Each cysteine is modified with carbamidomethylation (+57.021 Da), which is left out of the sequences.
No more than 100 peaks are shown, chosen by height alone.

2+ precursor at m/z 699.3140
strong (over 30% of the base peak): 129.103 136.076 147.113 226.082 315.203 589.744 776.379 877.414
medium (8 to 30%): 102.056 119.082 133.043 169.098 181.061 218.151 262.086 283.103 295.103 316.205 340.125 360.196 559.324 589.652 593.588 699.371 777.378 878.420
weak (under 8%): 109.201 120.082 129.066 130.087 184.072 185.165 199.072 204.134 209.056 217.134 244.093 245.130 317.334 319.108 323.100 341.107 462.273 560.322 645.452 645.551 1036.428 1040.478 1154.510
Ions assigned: 315.203 y3+, 136.076 imm. Y, 877.414 y8+, 147.113 y1+, 776.379 y7+, 129.103 y1-H2O+, 226.082 b2-H2O+, 559.324 y5+, 340.125 b4-H2O+, 316.205 y3+ isotope, 133.043 imm. C(cam), 283.103 b3-H2O+, 777.378 y7+ isotope, 102.056 a1+, 878.420 y8+ isotope, 218.151 y2+, 169.098 internal-PA, 130.087 y1-NH3+, 1040.478 y9+, 244.093 b2+, 560.322 y5+ isotope, 217.134 internal-PF-CO, 462.273 y4+, 1154.510 y11+, 120.082 imm. F, 319.108 internal-TGC, 341.107 b4-NH3+, 245.130 internal-PF
Best match: ENGGYTGCPFPAK (99%)
Monoisotopic mass: 1396.6082 Da
Bond coverage: 9 of 12
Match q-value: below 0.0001
Species: Mus musculus
Order not shown by the fragments: E1-N2, G7-C8

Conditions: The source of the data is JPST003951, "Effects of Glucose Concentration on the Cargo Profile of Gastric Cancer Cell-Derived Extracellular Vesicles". The sample was prepared from Mus musculus. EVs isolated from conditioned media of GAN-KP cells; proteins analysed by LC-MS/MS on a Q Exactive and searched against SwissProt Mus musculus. The sample: strain: GAN-KP gastric cancer cells; material: extracellular vesicles from conditioned medium. Digestion was done with trypsin. The mass spectrometer used for acquisition was Q Exactive.